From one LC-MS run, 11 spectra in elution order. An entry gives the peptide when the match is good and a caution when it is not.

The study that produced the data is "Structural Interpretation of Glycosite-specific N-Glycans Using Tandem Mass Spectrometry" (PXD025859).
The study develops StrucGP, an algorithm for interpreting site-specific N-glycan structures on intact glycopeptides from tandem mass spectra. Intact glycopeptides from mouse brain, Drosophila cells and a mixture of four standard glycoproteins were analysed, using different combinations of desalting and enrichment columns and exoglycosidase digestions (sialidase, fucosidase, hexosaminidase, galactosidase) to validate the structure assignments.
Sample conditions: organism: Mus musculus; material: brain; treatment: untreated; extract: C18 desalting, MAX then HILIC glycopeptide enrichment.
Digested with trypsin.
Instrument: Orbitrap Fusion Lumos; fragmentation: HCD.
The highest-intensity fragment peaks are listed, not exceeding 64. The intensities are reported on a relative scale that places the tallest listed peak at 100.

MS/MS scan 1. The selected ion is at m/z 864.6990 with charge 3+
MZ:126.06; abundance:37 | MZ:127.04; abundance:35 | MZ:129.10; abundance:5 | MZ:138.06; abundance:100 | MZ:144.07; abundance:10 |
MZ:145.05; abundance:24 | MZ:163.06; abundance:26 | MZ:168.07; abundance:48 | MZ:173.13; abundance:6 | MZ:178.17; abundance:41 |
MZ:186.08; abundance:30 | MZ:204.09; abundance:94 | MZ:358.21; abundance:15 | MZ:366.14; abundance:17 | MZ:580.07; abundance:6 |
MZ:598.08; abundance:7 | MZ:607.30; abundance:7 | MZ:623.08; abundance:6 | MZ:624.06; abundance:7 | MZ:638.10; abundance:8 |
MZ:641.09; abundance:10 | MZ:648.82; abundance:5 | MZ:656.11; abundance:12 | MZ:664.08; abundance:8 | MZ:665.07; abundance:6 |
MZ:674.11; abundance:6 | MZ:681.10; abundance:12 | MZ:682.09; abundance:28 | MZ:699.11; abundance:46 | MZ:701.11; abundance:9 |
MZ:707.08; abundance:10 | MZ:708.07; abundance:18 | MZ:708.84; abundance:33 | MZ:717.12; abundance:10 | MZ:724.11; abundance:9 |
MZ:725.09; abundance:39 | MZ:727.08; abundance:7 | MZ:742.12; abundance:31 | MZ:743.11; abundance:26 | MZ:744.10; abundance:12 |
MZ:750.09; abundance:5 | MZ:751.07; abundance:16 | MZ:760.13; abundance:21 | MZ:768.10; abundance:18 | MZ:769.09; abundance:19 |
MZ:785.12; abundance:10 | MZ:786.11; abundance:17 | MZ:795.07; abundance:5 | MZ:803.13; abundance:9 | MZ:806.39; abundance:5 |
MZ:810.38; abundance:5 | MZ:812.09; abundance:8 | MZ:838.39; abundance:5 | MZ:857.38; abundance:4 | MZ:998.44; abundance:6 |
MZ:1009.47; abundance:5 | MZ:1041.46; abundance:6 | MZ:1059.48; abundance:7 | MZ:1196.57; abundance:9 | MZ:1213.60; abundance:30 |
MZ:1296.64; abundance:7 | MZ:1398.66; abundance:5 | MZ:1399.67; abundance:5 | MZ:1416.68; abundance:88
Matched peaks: no assignments
Call: none found

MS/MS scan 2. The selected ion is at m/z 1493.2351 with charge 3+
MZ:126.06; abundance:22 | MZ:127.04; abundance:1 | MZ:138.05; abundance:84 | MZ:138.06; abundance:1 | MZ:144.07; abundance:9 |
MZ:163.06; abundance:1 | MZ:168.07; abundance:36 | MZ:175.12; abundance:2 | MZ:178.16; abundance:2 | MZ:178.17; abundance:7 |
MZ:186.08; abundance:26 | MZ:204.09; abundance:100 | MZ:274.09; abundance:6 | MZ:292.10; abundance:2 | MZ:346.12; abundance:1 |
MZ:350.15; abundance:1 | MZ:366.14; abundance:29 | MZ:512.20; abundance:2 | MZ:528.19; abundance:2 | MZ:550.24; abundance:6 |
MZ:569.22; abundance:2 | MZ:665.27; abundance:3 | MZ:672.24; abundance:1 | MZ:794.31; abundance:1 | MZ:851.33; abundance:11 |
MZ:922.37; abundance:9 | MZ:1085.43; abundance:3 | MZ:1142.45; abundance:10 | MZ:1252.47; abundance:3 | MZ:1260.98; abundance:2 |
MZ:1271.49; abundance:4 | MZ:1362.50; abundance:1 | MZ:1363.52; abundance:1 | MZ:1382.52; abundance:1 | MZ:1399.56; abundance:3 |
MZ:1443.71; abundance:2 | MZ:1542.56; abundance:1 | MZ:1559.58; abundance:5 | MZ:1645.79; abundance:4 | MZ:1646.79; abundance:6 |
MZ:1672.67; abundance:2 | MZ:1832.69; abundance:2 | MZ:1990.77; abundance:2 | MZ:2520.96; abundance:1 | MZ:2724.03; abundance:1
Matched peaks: 175.12 (y1 +R) | 550.24 (y4 +C(+57.02)SQ) | 665.27 (y5 +D) | 794.31 (y6 +E) | 851.33 (y7 +G) | 922.37 (y8 +A) | 1085.43 (y9 +Y) | 1142.45 (y10 +G) | 1271.49 (y11 +E) | 1399.56 (y12 +Q) | 1559.58 (y13 +C(+57.02)) | 1672.67 (y14 +L) | 1832.69 (y15 +C(+57.02)) | 1990.77 (y17 +GT) | 346.12 (b3 +GQC(+57.02)) | 1382.52 (y12-NH3) | 1542.56 (y13-NH3) | 672.24 (b7-NH3) | 1362.50 (b12-NH3) | 138.05 (oxonium HexNAc fragment) | 144.07 (oxonium HexNAc fragment) | 168.07 (oxonium HexNAc-2H2O) | 186.08 (oxonium HexNAc-H2O) | 204.09 (oxonium HexNAc) | 366.14 (oxonium HexHexNAc) | 512.20 (oxonium HexHexNAcFuc) | 528.19 (oxonium Hex2HexNAc) | 1260.98 (Y0++) | 2520.96 (Y0) | 2724.03 (Y1)
Call: GQC(+57.02)ANGTC(+57.02)LC(+57.02)QEGYAGEDC(+57.02)SQR, glycosylated (about 1956 Da of glycan, composition uncertain), taking the precursor as the M+1 isotope peak
Estimated confidence: 0.90

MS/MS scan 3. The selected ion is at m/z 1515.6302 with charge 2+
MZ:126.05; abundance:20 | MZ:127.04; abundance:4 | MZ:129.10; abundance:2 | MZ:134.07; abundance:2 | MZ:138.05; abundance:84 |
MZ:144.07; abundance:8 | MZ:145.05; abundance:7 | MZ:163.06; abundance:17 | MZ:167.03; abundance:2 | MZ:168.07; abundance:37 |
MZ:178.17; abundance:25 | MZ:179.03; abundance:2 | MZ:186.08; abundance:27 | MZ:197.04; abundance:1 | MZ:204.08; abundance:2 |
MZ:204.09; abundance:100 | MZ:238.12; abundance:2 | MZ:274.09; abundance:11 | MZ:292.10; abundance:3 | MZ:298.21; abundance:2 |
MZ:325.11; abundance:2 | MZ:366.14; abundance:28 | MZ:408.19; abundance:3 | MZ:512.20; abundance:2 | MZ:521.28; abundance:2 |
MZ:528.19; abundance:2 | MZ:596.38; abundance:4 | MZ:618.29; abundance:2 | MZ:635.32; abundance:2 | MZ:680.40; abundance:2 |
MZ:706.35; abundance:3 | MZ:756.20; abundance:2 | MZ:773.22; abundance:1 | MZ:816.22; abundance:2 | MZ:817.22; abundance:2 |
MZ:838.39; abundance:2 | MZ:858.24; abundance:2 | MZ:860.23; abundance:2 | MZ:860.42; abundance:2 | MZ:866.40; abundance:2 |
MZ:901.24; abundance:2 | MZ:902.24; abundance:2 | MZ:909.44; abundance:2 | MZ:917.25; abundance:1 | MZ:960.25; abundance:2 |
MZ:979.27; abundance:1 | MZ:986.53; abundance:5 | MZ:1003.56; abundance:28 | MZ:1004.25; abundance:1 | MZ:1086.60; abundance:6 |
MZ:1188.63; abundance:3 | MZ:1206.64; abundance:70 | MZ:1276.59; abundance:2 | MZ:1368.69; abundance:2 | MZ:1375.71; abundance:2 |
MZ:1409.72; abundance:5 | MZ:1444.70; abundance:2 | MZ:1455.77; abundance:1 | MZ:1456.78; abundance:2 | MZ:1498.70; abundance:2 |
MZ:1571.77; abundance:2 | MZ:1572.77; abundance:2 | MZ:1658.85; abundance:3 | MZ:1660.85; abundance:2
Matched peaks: 408.19 (y3 +TC(+57.02)K) | 521.28 (y4 +L) | 635.32 (y5 +N) | 706.35 (y6 +A) | 298.21 (b3 +AII) | 596.38 (b6 +ANL) | 129.10 (y1-H2O) | 618.29 (y5-NH3) | 680.40 (b7-NH3) | 138.05 (oxonium HexNAc fragment) | 144.07 (oxonium HexNAc fragment) | 168.07 (oxonium HexNAc-2H2O) | 186.08 (oxonium HexNAc-H2O) | 204.09 (oxonium HexNAc) | 366.14 (oxonium HexHexNAc) | 528.19 (oxonium Hex2HexNAc) | 1003.56 (Y0) | 1206.64 (Y1) | 1409.72 (Y2) | 1571.77 (Y3) | 1572.77 (Y3 isotope)
Call: AIIANLTC(+57.02)K with an N-glycan of about 2027 Da, composition not settled
Estimated confidence: 0.90

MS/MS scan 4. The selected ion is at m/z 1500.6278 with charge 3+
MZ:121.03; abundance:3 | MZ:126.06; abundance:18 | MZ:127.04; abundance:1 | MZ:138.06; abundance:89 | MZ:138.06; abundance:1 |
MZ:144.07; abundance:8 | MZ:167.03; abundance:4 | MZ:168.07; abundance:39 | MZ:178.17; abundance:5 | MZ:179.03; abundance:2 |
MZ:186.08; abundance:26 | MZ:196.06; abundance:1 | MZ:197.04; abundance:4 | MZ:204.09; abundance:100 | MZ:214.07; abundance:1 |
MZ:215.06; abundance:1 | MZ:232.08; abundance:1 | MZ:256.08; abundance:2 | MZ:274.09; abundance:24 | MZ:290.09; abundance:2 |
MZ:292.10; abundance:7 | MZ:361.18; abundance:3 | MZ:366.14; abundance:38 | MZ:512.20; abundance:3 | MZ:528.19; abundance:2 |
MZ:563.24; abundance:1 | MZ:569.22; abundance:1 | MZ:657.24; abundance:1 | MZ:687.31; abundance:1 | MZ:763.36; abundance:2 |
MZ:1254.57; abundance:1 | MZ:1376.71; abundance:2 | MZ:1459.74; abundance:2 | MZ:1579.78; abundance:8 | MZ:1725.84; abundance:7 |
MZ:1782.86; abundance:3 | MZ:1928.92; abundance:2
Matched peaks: 361.18 (y3 +EGR) | 563.24 (y5 +SD) | 763.36 (y7 +SI) | 138.06 (oxonium HexNAc fragment) | 144.07 (oxonium HexNAc fragment) | 168.07 (oxonium HexNAc-2H2O) | 186.08 (oxonium HexNAc-H2O) | 204.09 (oxonium HexNAc) | 274.09 (oxonium NeuAc-H2O) | 292.10 (oxonium NeuAc) | 366.14 (oxonium HexHexNAc) | 512.20 (oxonium HexHexNAcFuc) | 528.19 (oxonium Hex2HexNAc) | 657.24 (oxonium HexHexNAcNeuAc) | 1376.71 (Y0) | 1579.78 (Y1) | 1725.84 (Y1+Fuc) | 1782.86 (Y2) | 1928.92 (Y2+Fuc)
Call: VSLTNVSISDEGR plus an N-glycan near 3123 Da; its composition is open
Estimated confidence: 0.90

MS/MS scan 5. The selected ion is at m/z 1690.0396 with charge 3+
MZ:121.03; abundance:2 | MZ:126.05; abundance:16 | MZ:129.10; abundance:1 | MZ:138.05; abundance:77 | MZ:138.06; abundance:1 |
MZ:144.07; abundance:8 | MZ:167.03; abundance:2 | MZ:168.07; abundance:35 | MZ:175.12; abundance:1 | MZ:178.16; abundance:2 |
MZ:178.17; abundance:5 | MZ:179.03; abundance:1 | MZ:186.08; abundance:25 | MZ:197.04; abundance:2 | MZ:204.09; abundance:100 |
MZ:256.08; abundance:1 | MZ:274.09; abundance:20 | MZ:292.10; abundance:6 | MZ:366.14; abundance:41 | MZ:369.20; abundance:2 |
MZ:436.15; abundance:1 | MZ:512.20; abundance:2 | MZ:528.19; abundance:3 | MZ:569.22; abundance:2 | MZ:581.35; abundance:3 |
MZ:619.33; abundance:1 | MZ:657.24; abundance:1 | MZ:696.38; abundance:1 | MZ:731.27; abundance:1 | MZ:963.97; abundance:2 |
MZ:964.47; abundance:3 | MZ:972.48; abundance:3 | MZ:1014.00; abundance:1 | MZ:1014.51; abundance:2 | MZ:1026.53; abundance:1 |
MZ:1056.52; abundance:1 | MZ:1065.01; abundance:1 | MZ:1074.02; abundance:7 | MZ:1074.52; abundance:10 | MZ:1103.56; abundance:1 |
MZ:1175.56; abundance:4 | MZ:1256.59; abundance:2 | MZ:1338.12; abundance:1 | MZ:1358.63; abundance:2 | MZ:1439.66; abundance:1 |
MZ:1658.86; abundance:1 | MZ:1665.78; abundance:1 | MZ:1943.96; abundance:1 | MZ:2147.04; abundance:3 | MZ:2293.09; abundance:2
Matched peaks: 175.12 (y1 +R) | 369.20 (y3 +GH) | 581.35 (y5 +IV) | 696.38 (y6 +D) | 1026.53 (y10) | 138.05 (oxonium HexNAc fragment) | 144.07 (oxonium HexNAc fragment) | 168.07 (oxonium HexNAc-2H2O) | 186.08 (oxonium HexNAc-H2O) | 204.09 (oxonium HexNAc) | 274.09 (oxonium NeuAc-H2O) | 292.10 (oxonium NeuAc) | 366.14 (oxonium HexHexNAc) | 512.20 (oxonium HexHexNAcFuc) | 528.19 (oxonium Hex2HexNAc) | 657.24 (oxonium HexHexNAcNeuAc) | 972.48 (Y0++) | 1074.02 (Y1++) | 1175.56 (Y2++) | 1256.59 (Y3++) | 1943.96 (Y0) | 2147.04 (Y1) | 2293.09 (Y1+Fuc) | 1074.52 (Y1++ isotope)
Call: TQLTC(+57.02)SLN(+3122.12)SSGVDIVGHR at M+2
Estimated confidence: 0.90
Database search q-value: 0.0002

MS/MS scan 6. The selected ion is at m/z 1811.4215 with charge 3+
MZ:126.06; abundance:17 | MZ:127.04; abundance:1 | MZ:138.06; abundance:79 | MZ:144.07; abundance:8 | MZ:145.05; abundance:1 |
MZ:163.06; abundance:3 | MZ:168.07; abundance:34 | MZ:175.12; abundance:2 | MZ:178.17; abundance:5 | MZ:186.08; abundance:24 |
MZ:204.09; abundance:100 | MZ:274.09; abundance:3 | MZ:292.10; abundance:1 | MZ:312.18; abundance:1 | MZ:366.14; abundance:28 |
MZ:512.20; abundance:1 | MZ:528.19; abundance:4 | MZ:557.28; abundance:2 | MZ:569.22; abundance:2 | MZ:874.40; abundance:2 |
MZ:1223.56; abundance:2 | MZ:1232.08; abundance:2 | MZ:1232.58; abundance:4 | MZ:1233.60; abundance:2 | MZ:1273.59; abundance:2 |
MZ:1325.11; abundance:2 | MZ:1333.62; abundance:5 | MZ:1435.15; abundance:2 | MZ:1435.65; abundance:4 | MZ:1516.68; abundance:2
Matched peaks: no assignments
Call: not identified

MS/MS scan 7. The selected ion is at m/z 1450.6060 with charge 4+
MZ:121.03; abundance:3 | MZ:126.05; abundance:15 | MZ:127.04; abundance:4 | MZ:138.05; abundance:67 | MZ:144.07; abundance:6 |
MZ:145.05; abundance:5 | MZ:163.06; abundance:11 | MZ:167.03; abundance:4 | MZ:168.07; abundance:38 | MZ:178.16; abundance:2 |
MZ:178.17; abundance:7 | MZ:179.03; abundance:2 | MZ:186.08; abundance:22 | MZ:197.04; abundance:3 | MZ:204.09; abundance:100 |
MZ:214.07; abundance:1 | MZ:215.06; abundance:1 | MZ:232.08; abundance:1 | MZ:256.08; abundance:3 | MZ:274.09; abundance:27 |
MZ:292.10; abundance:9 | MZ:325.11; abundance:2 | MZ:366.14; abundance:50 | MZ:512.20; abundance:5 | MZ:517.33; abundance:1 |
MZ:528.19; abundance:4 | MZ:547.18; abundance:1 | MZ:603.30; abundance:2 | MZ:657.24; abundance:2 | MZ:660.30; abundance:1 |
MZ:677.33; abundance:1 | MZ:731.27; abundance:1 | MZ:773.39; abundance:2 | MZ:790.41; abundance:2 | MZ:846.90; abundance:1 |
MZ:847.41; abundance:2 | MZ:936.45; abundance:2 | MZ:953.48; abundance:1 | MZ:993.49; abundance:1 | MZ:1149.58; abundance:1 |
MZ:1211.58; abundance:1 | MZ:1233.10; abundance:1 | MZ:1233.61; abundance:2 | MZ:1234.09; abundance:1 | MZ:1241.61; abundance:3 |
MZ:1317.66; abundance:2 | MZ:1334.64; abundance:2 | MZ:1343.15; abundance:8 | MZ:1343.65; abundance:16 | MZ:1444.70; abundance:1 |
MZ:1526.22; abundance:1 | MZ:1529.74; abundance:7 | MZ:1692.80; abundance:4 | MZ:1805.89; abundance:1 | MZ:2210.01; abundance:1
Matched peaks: 517.33 (y5) | 1317.66 (y11) | 1529.74 (y13 +PD) | 1692.80 (y14 +Y) | 846.90 (y14++) | 1805.89 (y15 +I) | 677.33 (b6) | 790.41 (b7 +I) | 953.48 (b8 +Y) | 660.30 (b6-NH3) | 773.39 (b7-NH3) | 936.45 (b8-NH3) | 138.05 (oxonium HexNAc fragment) | 144.07 (oxonium HexNAc fragment) | 168.07 (oxonium HexNAc-2H2O) | 186.08 (oxonium HexNAc-H2O) | 204.09 (oxonium HexNAc) | 274.09 (oxonium NeuAc-H2O) | 292.10 (oxonium NeuAc) | 366.14 (oxonium HexHexNAc) | 512.20 (oxonium HexHexNAcFuc) | 528.19 (oxonium Hex2HexNAc) | 657.24 (oxonium HexHexNAcNeuAc) | 1241.61 (Y0++) | 1343.15 (Y1++) | 1444.70 (Y2++) | 847.41 (y14++ isotope) | 1343.65 (Y1++ isotope)
Call: ANYSLQIYPDESHYFHSVALK with an N-glycan of about 3317 Da, composition not settled
Estimated confidence: 0.90

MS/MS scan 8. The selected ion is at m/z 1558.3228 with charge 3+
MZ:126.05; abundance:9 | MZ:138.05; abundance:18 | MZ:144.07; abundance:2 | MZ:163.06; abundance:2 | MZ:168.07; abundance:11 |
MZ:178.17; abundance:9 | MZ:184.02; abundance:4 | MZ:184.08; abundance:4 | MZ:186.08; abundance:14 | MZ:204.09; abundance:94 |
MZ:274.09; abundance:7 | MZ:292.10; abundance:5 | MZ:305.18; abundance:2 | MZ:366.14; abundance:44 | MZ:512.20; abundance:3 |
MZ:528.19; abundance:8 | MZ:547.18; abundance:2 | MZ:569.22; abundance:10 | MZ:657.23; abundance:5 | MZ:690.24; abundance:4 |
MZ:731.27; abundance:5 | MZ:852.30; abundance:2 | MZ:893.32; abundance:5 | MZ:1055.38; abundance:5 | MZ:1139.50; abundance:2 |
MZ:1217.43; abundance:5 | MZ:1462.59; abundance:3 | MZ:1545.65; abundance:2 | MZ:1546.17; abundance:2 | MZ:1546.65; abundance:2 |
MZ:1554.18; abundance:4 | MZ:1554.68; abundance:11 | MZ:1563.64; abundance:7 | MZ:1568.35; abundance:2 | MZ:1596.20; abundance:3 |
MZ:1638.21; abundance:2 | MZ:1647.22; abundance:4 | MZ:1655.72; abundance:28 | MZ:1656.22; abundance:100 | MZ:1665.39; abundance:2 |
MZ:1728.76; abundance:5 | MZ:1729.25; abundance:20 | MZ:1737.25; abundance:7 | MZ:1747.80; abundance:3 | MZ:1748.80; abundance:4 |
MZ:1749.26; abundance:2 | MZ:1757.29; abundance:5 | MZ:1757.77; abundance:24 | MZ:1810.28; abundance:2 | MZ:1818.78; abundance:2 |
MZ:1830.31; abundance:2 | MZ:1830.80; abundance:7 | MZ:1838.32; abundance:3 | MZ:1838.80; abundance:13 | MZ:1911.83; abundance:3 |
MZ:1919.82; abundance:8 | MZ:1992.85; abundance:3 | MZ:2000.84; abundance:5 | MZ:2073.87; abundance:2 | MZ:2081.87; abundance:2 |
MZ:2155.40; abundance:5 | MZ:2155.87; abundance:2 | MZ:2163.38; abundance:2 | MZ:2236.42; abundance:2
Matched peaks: no assignments
Call: no confident match

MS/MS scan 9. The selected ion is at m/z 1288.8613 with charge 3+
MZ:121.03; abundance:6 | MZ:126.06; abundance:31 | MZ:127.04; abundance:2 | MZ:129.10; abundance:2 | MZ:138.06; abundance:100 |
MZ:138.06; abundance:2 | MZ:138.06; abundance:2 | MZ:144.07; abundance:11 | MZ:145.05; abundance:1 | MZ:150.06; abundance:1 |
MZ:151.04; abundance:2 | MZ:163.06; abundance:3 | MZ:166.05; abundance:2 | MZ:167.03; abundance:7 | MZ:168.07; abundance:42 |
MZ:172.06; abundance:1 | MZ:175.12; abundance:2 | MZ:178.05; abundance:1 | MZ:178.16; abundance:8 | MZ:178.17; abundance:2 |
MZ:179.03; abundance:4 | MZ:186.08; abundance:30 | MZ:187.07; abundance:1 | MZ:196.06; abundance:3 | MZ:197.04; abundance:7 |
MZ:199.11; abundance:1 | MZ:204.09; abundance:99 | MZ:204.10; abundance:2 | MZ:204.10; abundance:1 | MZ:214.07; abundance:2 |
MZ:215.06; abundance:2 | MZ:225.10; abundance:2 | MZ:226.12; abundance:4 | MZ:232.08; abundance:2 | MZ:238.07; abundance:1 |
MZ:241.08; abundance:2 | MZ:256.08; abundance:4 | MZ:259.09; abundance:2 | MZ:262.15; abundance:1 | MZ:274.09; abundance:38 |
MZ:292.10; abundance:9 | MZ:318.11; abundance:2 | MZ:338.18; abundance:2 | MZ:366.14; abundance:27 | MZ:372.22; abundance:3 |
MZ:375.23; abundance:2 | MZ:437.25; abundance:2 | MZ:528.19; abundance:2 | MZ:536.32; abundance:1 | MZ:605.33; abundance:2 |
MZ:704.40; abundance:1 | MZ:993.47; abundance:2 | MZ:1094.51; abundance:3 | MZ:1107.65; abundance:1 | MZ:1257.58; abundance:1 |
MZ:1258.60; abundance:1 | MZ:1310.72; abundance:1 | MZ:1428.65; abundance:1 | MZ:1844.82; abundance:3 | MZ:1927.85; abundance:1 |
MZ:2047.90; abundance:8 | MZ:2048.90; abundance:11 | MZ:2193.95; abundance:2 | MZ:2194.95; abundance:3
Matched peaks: 175.12 (y1 +R) | 262.15 (y2 +S) | 375.23 (y3 +L) | 605.33 (y5 +TE) | 704.40 (y6 +V) | 993.47 (y8 +C(+57.02)E) | 1094.51 (y9 +T) | 1257.58 (y10 +Y) | 1428.65 (y12 +GN) | 187.07 (b2 +DA) | 318.11 (b3 +M) | 138.06 (oxonium HexNAc fragment) | 144.07 (oxonium HexNAc fragment) | 168.07 (oxonium HexNAc-2H2O) | 186.08 (oxonium HexNAc-H2O) | 204.09 (oxonium HexNAc) | 366.14 (oxonium HexHexNAc) | 528.19 (oxonium Hex2HexNAc) | 1844.82 (Y0) | 2047.90 (Y1) | 2193.95 (Y1+Fuc) | 2048.90 (Y1 isotope) | 2194.95 (Y1+Fuc isotope)
Call: DAMVGNYTC(+57.02)EVTELSR with an N-glycan of about 2020 Da, composition not settled
Estimated confidence: 0.90

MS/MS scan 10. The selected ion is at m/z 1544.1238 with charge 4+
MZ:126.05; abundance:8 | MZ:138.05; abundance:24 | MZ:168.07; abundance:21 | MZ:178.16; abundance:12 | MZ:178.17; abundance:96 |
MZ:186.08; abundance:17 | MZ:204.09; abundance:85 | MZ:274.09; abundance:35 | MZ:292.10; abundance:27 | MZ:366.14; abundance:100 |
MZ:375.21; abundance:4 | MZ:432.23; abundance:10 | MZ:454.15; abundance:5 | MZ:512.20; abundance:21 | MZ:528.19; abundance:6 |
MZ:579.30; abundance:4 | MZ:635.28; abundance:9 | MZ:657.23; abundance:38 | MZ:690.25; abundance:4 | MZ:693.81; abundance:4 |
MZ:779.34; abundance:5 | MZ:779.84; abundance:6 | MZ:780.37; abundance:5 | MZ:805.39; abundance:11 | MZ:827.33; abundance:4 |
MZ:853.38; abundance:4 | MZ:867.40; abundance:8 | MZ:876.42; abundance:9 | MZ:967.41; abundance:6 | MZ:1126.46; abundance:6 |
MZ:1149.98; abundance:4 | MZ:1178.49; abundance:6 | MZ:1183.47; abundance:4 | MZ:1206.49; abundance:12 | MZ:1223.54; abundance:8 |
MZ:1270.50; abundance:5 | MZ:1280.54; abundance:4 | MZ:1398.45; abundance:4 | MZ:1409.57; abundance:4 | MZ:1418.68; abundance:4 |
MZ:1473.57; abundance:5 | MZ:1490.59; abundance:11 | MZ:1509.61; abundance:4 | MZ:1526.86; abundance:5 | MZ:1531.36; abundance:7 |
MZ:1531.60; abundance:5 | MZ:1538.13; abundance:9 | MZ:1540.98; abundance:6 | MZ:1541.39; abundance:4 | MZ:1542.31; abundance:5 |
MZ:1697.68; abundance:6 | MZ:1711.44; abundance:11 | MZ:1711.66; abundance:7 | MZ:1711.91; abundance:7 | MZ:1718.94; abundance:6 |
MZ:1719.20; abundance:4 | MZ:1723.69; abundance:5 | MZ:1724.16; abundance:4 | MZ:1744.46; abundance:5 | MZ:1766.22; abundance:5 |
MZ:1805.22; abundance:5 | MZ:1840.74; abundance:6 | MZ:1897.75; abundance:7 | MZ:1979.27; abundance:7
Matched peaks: no assignments
Call: none found

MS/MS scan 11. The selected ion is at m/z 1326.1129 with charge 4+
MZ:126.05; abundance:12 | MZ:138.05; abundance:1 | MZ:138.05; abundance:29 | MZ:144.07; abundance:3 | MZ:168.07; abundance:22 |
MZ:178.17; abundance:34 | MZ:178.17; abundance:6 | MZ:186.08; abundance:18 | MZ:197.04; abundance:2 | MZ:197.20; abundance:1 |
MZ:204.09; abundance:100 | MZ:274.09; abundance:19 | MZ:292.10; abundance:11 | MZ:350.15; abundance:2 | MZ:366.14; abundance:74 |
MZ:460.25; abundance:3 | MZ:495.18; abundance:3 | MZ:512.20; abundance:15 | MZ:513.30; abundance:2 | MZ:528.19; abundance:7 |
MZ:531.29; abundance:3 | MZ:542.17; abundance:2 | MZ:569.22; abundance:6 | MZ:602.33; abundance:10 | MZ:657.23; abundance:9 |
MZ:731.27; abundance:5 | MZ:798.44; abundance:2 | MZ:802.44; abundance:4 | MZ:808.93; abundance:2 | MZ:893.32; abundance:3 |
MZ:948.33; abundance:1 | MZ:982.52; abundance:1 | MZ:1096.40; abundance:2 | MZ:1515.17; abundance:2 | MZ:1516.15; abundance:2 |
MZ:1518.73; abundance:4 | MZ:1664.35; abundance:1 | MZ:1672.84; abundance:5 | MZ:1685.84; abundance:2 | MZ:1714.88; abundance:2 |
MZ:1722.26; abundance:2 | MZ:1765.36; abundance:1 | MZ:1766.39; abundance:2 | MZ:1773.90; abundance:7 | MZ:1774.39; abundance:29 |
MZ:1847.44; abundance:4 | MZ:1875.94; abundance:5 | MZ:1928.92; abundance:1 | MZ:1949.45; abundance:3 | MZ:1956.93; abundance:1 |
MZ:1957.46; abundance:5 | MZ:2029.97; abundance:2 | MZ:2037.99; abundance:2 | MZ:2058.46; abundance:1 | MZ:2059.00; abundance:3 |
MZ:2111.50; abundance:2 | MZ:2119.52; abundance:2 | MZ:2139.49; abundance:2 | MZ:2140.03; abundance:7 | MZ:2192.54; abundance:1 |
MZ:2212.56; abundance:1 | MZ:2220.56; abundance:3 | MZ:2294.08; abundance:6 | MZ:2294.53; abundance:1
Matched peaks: no assignments
Call: unknown